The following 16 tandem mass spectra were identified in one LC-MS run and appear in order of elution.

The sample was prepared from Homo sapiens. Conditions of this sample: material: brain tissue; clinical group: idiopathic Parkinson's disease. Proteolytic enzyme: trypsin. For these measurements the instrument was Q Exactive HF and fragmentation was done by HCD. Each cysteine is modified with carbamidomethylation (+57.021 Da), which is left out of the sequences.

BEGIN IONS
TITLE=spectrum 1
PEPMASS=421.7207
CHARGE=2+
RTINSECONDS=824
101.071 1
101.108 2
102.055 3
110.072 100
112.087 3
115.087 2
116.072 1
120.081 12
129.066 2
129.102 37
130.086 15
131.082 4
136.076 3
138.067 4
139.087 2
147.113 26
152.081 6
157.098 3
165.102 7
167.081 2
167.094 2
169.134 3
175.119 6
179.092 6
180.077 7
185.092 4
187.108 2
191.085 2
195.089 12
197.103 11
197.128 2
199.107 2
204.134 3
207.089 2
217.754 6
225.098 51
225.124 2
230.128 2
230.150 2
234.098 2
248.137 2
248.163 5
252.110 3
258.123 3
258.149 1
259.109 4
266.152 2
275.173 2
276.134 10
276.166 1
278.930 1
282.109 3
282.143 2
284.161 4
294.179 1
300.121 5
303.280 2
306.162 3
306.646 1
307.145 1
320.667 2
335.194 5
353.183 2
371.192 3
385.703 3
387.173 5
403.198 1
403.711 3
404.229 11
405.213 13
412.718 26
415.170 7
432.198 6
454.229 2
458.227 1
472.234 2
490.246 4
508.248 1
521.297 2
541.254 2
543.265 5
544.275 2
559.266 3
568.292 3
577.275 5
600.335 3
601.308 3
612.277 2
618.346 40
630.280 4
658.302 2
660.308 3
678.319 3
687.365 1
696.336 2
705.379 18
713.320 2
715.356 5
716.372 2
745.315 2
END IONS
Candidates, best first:
* HSPVSSTK | 99%
Explained peaks:
y_1 +K 147.11
y_2 +T 248.16
y_3 +S 335.19
y_5 +VS 521.30
y_6 +P 618.35
y_7 +S 705.38
b_2 +HS 225.10
b_5 +PVS 508.25
b_7 +ST 696.34
y_1-18 129.10
y_1-17 130.09
y_2-18 230.15
y_6-18 600.34
y_7-18 687.37
b_2-18 207.09
b_5-18 490.25
b_6-18 577.28
b_7-18 678.32
a_2 197.10
precursor-18^2 412.72
SP-28 internal 157.10
SP-18 internal 167.08
PV-28 internal 169.13
SP internal 185.09
VS internal 187.11
PV internal 197.13
SPV-18 internal 266.15
SPV internal 284.16
SPVS internal 371.19
Imm-K 101.11
Imm-H 110.07

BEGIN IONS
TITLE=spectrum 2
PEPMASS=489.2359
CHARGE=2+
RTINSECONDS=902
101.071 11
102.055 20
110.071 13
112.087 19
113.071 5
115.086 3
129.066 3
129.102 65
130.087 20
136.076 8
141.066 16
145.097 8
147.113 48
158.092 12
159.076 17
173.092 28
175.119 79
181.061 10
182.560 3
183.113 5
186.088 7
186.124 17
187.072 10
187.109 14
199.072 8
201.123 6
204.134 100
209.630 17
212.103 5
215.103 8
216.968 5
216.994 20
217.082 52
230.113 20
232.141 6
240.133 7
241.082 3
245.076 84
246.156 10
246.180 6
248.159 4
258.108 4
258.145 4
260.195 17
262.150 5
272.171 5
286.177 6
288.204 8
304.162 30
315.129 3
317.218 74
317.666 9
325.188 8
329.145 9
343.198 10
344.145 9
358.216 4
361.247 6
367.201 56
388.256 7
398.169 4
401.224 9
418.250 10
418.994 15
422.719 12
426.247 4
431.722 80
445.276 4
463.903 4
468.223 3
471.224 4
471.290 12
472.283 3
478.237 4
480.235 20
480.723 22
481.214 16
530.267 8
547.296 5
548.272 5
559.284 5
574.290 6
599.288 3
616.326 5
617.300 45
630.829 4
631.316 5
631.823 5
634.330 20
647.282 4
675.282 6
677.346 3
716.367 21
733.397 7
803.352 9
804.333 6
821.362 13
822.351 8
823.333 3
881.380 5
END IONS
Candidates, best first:
* DEVSESRR | 99%
Explained peaks:
y_1 +R 175.12
y_3 +SR 418.25
y_4 +E 547.30
y_5 +S 634.33
y_5^2 317.67
y_6 +V 733.40
y_6^2 367.20
y_7^2 +E 431.72
b_2 +DE 245.08
b_3 +V 344.15
b_7 803.35
y_1-17 158.09
y_3-17 401.22
y_4-17 530.27
y_5-17 617.30
y_6-17 716.37
y_7-18^2 422.72
a_2 217.08
precursor-18^2 480.24
precursor-17^2 480.72
Imm-E 102.06
Imm-R-17 112.09

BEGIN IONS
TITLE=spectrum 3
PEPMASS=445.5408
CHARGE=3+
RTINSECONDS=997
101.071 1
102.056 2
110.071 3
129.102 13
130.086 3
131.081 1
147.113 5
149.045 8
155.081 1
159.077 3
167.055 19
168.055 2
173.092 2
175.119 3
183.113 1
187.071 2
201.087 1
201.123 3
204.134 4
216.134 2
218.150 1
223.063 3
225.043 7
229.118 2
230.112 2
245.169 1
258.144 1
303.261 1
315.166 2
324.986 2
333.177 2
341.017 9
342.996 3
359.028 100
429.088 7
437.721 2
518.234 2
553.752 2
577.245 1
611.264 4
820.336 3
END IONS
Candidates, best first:
* IDASKNEEDEGK | 90%
Explained peaks:
y_1 +K 147.11
y_2 +G 204.13
y_3 +E 333.18
y_5 +ED 577.25
y_7 +NE 820.34
y_9^2 +SK 518.23
y_10^2 +A 553.75
y_11^2 +D 611.26
b_2 +ID 229.12
b_5^2 +ASK 258.14
b_6^2 +N 315.17
y_1-18 129.10
y_1-17 130.09
a_2 201.12
Imm-E 102.06

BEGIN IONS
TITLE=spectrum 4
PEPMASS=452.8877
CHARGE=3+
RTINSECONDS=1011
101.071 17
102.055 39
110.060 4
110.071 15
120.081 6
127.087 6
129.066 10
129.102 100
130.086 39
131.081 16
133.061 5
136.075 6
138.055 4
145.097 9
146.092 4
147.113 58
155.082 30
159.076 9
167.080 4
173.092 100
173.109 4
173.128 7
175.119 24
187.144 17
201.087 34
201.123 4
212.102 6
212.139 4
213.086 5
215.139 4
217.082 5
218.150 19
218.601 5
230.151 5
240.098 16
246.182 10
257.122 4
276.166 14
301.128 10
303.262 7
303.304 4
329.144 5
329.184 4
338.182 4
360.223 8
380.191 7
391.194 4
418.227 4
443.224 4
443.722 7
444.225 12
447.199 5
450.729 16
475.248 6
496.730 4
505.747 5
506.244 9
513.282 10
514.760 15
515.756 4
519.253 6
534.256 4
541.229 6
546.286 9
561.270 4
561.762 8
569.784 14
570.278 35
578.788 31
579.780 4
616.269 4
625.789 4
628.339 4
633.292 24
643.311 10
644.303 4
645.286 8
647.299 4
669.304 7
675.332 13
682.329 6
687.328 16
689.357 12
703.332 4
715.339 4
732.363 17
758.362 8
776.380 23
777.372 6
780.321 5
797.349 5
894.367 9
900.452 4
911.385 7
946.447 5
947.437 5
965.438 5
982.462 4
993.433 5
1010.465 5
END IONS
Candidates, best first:
* AEQQGRPDDNVK | 99%
Explained peaks:
y_1 +K 147.11
y_2 +V 246.18
y_3 +N 360.22
y_4 +D 475.25
y_6 +PD 687.33
y_8 +GR 900.45
y_8^2 450.73
y_9^2 +Q 514.76
y_10^2 +Q 578.79
y_11^2 +E 643.31
b_2 +AE 201.09
b_3 +Q 329.14
y_1-18 129.10
y_1-17 130.09
y_9-18^2 505.75
y_9-17^2 506.24
y_10-18^2 569.78
y_10-17^2 570.28
a_2 173.09
Imm-Q 101.07
Imm-E 102.06
Probably mixed in: ATVNQDTR, 2+, precursor 452.73. Ions: y_1 175.12, y_2 276.17, y_3 391.19, y_4 519.25, y_5 633.29, y_6 732.36

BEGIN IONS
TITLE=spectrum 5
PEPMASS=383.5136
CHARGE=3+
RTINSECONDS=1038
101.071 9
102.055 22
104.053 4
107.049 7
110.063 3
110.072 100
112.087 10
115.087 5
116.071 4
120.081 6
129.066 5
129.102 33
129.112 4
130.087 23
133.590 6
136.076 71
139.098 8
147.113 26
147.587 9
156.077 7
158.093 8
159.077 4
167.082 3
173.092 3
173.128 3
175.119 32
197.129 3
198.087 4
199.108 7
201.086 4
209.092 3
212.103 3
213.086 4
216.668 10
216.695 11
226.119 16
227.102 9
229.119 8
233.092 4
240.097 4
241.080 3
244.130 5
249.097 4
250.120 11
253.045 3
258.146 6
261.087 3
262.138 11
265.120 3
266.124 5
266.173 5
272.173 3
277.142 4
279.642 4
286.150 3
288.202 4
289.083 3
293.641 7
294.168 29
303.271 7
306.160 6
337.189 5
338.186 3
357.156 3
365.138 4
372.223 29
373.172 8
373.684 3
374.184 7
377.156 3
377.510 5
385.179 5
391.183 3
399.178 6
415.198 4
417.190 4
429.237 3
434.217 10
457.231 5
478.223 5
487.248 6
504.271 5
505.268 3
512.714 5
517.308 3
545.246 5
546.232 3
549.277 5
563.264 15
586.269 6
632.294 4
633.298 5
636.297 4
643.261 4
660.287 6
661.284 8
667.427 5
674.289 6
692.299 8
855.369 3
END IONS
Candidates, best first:
* RHYEEQMR | 99%
Explained peaks:
y_1 +R 175.12
y_2 +M 306.16
y_3 +Q 434.22
y_4 +E 563.26
y_5 +E 692.30
y_6 +Y 855.37
b_2 +RH 294.17
b_2^2 147.59
b_3 +Y 457.23
b_3^2 229.12
b_4 +E 586.27
b_4^2 293.64
y_1-17 158.09
y_3-17 417.19
y_4-18 545.25
y_4-17 546.23
y_5-18 674.29
b_2-17 277.14
a_1 129.11
a_2 266.17
a_3 429.24
precursor-18^3 377.51
Imm-Q 101.07
Imm-E 102.06
Imm-M 104.05
Imm-H 110.07
Imm-R-17 112.09
Imm-Y 136.08

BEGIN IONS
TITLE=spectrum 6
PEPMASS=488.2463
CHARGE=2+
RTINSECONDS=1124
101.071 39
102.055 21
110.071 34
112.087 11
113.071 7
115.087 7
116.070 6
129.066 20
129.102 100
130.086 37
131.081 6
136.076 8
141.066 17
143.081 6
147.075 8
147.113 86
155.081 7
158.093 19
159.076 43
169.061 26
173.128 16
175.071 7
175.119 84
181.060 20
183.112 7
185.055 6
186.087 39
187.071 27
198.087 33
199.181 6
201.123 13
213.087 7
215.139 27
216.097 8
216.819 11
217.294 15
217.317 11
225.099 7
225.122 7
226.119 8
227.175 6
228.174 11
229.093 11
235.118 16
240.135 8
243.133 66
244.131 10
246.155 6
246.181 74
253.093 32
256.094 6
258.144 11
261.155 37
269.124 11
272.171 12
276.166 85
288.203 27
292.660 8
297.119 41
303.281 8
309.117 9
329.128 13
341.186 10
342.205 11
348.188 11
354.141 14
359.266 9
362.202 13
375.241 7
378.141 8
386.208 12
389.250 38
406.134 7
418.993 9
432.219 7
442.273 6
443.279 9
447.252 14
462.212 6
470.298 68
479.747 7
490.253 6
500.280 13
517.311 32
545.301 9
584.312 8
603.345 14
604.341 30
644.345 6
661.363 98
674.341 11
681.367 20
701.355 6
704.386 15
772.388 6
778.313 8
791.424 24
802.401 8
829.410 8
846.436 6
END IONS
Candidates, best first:
* EGQGSQTLR | 99%
Explained peaks:
y_1 +R 175.12
y_2 +L 288.20
y_3 +T 389.25
y_4 +Q 517.31
y_5 +S 604.34
y_6 +G 661.36
y_8 +GQ 846.44
b_2 +EG 187.07
y_1-17 158.09
y_4-17 500.28
y_7-17 772.39
y_7-18^2 386.21
y_8-17 829.41
b_2-18 169.06
b_3-18 297.12
b_4-18 354.14
a_1 102.06
a_2 159.08
Imm-Q 101.07
Imm-R-17 112.09

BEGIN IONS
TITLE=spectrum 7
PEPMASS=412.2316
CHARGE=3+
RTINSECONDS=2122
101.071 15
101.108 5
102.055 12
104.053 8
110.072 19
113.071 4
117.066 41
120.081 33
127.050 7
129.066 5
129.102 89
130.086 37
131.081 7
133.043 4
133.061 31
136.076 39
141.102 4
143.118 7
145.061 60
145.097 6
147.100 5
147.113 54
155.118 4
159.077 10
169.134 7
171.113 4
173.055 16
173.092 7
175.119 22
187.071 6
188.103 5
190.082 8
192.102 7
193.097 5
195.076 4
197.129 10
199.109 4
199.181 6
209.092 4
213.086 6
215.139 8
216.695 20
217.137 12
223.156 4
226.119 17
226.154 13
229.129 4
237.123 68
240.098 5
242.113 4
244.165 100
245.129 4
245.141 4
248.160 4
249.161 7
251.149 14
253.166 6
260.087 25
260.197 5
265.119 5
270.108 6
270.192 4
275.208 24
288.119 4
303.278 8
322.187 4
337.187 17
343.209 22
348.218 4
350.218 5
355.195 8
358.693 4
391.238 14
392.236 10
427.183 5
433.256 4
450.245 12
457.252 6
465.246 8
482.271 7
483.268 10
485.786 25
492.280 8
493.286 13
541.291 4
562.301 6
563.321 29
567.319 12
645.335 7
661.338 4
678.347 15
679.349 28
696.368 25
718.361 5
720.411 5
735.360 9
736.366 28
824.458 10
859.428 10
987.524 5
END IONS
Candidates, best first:
* TYLRPDVDKK | 90%
Explained peaks:
y_1 +K 147.11
y_2 +K 275.21
y_8^2 485.79
y_9^2 +Y 567.32
b_2 +TY 265.12
y_1-18 129.10
y_1-17 130.09
a_2 237.12
Imm-K 101.11
Imm-Y 136.08
Probably mixed in: SGDATFPK, 2+, precursor 411.70. Ions: b_2 145.06, y_2 244.17, b_3 260.09, y_4 492.28, y_5 563.32, y_6 678.35

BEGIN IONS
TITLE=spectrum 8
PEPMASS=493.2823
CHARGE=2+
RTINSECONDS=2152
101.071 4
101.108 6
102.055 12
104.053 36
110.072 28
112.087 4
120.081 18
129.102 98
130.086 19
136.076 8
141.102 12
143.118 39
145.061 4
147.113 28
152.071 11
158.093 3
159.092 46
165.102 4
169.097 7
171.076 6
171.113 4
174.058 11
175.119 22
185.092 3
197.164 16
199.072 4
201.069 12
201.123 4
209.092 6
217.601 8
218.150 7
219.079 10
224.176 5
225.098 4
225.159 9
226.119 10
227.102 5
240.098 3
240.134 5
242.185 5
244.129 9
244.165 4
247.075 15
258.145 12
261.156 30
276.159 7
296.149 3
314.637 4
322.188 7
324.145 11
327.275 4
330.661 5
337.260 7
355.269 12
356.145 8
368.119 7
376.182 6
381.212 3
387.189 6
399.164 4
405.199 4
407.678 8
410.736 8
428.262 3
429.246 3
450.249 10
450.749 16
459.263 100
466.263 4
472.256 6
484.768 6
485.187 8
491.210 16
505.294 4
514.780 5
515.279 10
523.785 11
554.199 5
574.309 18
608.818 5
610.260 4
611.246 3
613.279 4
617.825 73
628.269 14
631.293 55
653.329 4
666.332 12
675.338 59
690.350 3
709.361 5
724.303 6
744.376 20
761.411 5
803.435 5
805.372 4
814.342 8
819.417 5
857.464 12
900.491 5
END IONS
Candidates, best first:
* KLIPEEEK | 99%
Explained peaks:
y_1 +K 147.11
y_2 +E 276.16
y_3 +E 405.20
y_5 +PE 631.29
y_6 +I 744.38
y_7 +L 857.46
b_2 +KL 242.19
b_3 +I 355.27
y_1-18 129.10
y_1-17 130.09
y_2-18 258.15
y_3-18 387.19
y_5-18 613.28
b_2-18 224.18
b_2-17 225.16
b_3-18 337.26
b_4-17^2 218.15
a_1 101.11
a_3 327.28
precursor-17^2 484.77
Imm-E 102.06

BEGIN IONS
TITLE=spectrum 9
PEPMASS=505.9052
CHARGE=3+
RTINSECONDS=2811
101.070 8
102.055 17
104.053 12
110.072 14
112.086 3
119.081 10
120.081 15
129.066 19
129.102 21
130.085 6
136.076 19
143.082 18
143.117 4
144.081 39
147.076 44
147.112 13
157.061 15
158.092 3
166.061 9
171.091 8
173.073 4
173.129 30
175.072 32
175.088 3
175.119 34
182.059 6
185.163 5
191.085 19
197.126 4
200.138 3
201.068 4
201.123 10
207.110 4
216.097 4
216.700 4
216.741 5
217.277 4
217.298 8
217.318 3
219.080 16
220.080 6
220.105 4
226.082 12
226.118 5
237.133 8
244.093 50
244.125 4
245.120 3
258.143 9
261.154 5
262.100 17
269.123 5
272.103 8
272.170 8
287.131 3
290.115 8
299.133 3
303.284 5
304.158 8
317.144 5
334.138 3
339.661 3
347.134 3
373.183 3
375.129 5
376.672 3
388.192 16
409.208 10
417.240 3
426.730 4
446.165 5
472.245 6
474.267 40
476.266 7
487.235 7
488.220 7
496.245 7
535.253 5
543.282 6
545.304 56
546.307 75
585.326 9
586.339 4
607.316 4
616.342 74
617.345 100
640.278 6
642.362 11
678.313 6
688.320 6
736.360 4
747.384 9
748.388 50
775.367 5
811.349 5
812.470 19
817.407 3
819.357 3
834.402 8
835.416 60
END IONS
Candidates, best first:
* VHYQDHETSFPR | 90%
Explained peaks:
y_1 +R 175.12
y_2 +P 272.17
y_5 +TSF 607.32
y_5^2 304.16
y_6 +E 736.36
y_10^2 640.28
b_2 +VH 237.13
y_1-17 158.09
Imm-Q 101.07
Imm-E 102.06
Imm-H 110.07
Imm-R-17 112.09
Imm-F 120.08
Imm-Y 136.08

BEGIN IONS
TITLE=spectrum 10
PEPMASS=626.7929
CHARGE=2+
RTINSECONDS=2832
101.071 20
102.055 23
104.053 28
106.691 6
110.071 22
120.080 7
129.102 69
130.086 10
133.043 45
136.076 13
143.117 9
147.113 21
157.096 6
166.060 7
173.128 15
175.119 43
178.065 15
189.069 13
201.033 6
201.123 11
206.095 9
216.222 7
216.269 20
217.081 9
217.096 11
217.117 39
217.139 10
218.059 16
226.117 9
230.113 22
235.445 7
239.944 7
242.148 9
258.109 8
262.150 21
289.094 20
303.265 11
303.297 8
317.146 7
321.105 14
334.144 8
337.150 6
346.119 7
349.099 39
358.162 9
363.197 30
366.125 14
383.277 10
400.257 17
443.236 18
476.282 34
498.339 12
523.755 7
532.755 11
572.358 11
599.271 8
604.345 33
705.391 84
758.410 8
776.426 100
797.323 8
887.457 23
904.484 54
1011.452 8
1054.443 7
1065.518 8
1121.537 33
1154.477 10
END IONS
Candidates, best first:
* MGCQATQLTSR | 99%
Explained peaks:
y_1 +R 175.12
y_2 +S 262.15
y_3 +T 363.20
y_4 +L 476.28
y_5 +Q 604.35
y_6 +T 705.39
y_7 +A 776.43
y_8 +Q 904.48
y_9^2 +C 532.76
y_10 +G 1121.54
b_2 +MG 189.07
b_3 +C 349.10
y_7-18 758.41
y_8-17 887.46
y_9-18^2 523.76
a_3 321.11
GC internal 218.06
TQ internal 230.11
QL internal 242.15
CQ internal 289.09
GCQ internal 346.12
Imm-Q 101.07
Imm-M 104.05
Imm-C(cam) 133.04

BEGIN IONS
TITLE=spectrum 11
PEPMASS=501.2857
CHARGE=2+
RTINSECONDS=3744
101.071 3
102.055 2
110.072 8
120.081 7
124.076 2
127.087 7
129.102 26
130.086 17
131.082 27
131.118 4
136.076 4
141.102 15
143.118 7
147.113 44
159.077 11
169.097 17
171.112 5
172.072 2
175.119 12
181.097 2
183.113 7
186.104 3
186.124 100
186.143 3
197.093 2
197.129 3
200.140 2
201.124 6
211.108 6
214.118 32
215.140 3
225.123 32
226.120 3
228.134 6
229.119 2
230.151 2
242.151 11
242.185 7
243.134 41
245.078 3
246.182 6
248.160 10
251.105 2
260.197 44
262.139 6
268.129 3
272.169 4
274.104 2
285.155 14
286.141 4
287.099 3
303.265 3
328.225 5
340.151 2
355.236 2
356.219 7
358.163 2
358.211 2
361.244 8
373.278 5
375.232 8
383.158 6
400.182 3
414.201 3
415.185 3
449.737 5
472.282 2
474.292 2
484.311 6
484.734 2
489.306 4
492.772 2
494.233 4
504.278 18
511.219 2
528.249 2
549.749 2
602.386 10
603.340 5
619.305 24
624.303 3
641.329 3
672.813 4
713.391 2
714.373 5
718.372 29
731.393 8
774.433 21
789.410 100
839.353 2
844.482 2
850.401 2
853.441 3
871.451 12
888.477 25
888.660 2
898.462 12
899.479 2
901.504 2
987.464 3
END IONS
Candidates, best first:
* INGDLQITK | 99%
Explained peaks:
y_1 +K 147.11
y_2 +T 248.16
y_3 +I 361.24
y_4 +Q 489.31
y_5 +L 602.39
y_7 +GD 774.43
y_8 +N 888.48
b_2 +IN 228.13
b_3 +G 285.16
b_4 +D 400.18
b_6 +LQ 641.33
y_1-18 129.10
y_1-17 130.09
y_2-18 230.15
y_8-17 871.45
b_2-17 211.11
b_3-17 268.13
b_4-17 383.16
b_6-17 624.30
a_2 200.14
precursor-17^2 492.77
GDL internal 286.14
NGD internal 287.10
LQI internal 355.24
GDLQ internal 414.20
Imm-Q 101.07

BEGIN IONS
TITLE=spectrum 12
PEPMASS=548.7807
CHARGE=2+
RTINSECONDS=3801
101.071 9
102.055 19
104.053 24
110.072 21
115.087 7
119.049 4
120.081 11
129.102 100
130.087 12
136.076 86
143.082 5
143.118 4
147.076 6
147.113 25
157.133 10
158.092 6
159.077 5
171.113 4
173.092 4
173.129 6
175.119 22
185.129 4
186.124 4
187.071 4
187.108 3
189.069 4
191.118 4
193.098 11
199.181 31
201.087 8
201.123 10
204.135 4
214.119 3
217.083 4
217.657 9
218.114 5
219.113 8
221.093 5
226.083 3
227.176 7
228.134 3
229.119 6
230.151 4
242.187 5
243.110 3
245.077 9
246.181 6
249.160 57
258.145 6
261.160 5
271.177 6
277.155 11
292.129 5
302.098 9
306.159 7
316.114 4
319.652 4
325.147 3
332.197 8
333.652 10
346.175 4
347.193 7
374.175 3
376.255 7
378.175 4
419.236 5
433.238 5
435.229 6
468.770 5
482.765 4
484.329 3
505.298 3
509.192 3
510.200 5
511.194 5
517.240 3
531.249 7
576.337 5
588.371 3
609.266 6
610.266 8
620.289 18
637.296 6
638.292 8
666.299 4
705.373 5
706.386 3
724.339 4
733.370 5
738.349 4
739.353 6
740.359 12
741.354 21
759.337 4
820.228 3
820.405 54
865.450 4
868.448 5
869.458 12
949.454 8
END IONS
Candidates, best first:
* YISIGSEAEK | 99%
Explained peaks:
y_1 +K 147.11
y_3 +AE 347.19
y_6 +GSE 620.29
y_7 +I 733.37
y_8 +S 820.41
b_2 +YI 277.16
y_1-18 129.10
y_1-17 130.09
y_2-18 258.15
b_3-18 346.18
a_2 249.16
Imm-E 102.06
Imm-Y 136.08

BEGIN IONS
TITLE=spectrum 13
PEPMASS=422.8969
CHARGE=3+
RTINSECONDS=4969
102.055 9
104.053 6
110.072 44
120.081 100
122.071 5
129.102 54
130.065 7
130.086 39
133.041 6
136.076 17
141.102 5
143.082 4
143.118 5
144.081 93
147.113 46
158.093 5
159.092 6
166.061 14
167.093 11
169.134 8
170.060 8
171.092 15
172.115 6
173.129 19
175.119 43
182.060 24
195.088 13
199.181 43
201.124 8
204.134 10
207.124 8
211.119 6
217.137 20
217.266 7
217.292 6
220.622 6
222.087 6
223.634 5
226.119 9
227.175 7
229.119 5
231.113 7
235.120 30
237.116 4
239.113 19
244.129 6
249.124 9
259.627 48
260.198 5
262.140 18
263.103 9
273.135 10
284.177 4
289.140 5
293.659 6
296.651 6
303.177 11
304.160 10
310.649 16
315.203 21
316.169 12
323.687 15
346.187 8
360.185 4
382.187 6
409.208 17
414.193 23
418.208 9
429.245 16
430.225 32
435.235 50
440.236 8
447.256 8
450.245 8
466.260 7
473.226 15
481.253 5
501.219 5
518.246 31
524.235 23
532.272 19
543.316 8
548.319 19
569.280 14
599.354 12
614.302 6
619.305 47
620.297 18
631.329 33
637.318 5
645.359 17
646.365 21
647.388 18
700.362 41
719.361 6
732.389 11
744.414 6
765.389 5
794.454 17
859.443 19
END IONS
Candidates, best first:
* THPHFVIPYR | 99%
Explained peaks:
y_1 +R 175.12
y_3 +PY 435.24
y_4 +I 548.32
y_5 +V 647.39
y_6 +F 794.45
y_7^2 +H 466.26
b_2 +TH 239.11
b_4 +PH 473.23
b_4^2 237.12
b_5 +F 620.30
b_5^2 310.65
b_6 +V 719.36
b_6^2 360.19
y_1-17 158.09
y_3-17 418.21
a_2 211.12
PHF internal 382.19
PHFV internal 481.25
Imm-H 110.07
Imm-F 120.08
Imm-Y 136.08

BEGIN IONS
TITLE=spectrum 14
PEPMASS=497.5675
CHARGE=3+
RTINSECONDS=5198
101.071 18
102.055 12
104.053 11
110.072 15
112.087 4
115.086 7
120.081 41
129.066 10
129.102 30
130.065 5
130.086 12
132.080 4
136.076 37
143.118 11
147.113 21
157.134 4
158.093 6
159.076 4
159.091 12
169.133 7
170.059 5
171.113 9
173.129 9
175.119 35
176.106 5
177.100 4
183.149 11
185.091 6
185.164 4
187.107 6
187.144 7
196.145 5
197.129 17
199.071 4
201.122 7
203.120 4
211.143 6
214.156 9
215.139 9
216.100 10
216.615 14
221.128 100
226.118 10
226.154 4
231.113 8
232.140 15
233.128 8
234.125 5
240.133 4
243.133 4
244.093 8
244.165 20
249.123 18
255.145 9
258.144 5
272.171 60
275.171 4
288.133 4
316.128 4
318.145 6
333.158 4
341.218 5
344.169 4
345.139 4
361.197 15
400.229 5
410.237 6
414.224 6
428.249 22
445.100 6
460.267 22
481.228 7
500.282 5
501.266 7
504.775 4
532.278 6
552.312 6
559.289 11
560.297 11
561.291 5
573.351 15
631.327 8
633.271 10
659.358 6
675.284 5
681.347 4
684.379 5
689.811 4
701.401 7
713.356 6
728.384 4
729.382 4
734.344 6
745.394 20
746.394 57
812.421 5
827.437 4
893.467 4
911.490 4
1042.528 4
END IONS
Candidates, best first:
* TNEDQSDQLVWR | 90%
Explained peaks:
y_1 +R 175.12
y_2 +W 361.20
y_3 +V 460.27
y_4 +L 573.35
y_5 +Q 701.40
b_2 +TN 216.10
b_3 +E 345.14
y_1-17 158.09
y_2-17 344.17
y_5-17 684.38
b_2-17 199.07
Imm-Q 101.07
Imm-E 102.06
Imm-R-17 112.09
Imm-W 159.09

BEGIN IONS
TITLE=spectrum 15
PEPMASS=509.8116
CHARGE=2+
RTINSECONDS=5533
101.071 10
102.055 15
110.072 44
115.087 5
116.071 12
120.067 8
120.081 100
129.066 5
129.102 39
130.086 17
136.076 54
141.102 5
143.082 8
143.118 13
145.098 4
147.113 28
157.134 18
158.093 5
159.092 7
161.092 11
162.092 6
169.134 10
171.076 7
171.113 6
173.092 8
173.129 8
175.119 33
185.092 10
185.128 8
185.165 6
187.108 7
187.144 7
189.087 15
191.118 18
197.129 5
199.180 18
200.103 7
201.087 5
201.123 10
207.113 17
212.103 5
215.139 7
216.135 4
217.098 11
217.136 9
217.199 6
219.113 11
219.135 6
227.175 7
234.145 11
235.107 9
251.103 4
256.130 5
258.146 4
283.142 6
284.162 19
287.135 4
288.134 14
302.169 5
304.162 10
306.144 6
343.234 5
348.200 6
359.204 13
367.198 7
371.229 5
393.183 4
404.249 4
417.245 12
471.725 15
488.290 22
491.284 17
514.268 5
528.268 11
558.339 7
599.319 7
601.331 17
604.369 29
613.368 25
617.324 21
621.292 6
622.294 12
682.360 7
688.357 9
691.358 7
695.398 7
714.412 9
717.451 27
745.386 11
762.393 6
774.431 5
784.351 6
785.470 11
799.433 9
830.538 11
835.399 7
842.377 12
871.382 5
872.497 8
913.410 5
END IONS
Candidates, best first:
* STIIISGISK | 99%
Explained peaks:
y_1 +K 147.11
y_2 +S 234.15
y_4 +GI 404.25
y_5 +S 491.28
y_6 +I 604.37
y_7 +I 717.45
y_8 +I 830.54
b_2 +ST 189.09
b_3 +I 302.17
b_8 785.47
b_9 +S 872.50
y_1-18 129.10
y_1-17 130.09
y_2-18 216.14
b_2-18 171.08
b_3-18 284.16
a_2 161.09

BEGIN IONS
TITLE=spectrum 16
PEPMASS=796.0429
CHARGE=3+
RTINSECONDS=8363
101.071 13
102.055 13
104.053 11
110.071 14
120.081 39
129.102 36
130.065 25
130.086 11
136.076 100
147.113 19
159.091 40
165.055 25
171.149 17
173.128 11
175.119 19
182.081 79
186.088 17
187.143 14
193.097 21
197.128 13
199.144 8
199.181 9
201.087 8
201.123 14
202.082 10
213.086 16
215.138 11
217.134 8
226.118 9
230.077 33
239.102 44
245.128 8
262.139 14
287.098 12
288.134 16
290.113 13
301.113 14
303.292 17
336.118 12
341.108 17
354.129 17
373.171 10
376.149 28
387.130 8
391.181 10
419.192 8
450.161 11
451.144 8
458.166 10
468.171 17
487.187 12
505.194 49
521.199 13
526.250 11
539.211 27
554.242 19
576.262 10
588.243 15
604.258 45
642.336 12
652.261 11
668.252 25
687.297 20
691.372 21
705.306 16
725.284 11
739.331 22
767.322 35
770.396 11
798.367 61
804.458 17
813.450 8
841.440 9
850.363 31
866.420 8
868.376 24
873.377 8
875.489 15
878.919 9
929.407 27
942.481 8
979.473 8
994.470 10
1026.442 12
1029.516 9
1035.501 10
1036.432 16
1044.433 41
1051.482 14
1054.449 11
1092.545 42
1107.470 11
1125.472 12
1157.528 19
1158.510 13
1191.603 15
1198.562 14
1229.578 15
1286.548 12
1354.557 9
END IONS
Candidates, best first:
* DKIEGVGAATSAELDMPFYEDK | 99%
Explained peaks:
y_1 +K 147.11
y_2 +D 262.14
y_3 +E 391.18
y_4 +Y 554.24
y_6 +PF 798.37
y_7 +M 929.41
y_8 +D 1044.43
y_9 +L 1157.53
y_10 +E 1286.55
b_6 642.34
b_8 +GA 770.40
b_9 +A 841.44
b_10 +T 942.48
b_11 +S 1029.52
b_13 +AE 1229.58
y_1-18 129.10
y_1-17 130.09
y_3-18 373.17
y_8-18 1026.44
b_2-18 226.12
b_5-17 526.25
PFYED internal 652.26
Imm-E 102.06
Imm-M 104.05
Imm-F 120.08
Imm-Y 136.08